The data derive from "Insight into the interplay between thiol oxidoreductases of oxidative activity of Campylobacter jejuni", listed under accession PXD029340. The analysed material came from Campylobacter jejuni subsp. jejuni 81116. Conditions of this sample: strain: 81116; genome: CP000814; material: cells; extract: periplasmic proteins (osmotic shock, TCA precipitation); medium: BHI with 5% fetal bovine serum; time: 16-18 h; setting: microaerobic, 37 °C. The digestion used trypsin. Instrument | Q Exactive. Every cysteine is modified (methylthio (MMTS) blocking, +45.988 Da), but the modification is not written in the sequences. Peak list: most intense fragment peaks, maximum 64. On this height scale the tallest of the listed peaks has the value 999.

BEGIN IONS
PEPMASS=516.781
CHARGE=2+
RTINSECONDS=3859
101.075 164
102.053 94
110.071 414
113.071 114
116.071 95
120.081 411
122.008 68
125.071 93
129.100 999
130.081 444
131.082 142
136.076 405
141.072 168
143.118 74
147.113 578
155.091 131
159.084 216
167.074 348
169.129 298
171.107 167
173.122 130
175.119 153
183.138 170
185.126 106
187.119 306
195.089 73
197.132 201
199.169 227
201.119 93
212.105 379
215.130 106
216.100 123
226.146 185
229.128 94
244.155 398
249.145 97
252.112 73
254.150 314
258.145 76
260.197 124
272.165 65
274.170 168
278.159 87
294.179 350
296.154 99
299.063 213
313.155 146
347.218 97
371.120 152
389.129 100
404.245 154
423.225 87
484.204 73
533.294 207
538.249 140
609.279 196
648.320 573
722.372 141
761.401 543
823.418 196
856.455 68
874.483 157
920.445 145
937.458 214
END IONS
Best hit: GTLLDEGSIK 0.99
Bonds covered: 7 of 9 | Neutral mass: 1031.547 Da | Residues the ladder does not order: G1-T2, G7-S8
Peak labels: 131.082 a2 | 147.113 y1 | 254.150 b3-H2O | 258.145 y5-H2O^2+ | 260.197 y2 | 272.165 b3 | 389.129 int(DEGS) | 404.245 y4 | 533.294 y5 | 648.320 y6 | 761.401 y7 | 874.483 y8